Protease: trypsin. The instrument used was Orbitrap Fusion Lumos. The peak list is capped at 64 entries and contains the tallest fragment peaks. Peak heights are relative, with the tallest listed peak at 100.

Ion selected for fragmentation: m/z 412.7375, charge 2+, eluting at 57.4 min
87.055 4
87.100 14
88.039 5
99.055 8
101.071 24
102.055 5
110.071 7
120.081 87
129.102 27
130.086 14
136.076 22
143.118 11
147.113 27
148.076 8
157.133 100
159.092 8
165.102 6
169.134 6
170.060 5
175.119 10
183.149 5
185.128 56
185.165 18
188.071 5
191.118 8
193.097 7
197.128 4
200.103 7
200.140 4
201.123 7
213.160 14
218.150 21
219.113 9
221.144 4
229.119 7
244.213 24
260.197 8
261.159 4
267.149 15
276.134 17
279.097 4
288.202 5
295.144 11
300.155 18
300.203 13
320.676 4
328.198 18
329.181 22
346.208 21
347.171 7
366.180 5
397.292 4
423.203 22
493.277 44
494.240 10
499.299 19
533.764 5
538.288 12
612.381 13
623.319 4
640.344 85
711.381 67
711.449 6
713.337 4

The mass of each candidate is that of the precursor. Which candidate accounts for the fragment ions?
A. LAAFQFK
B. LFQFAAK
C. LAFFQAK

Answer: C
Matched b and y ions stand at 5 for A, 4 for B and 8 for C.

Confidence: secure
Annotated peaks:
- a2, 157.133
- imm. F, 120.081
- y5, 640.344
- y6, 711.381
- b2, 185.128
- y4, 493.277
- y1-18, 129.102
- y1, 147.113
- imm. Q, 101.071
- y3-17, 329.181
- FFQ internal, 423.203
- y2, 218.150
- y3, 346.208
- y3-18, 328.198
- FQ internal, 276.134
- FF-28 internal, 267.149
- y1-17, 130.086
- FF internal, 295.144
- AFFQ internal, 494.240
- AF internal, 219.113
- AF-28 internal, 191.118
- y2-17, 201.123
- FQA internal, 347.171
- QA internal, 200.103
- AFF internal, 366.180
- y2-18, 200.140
- y5(2+), 320.676
- y5-17, 623.319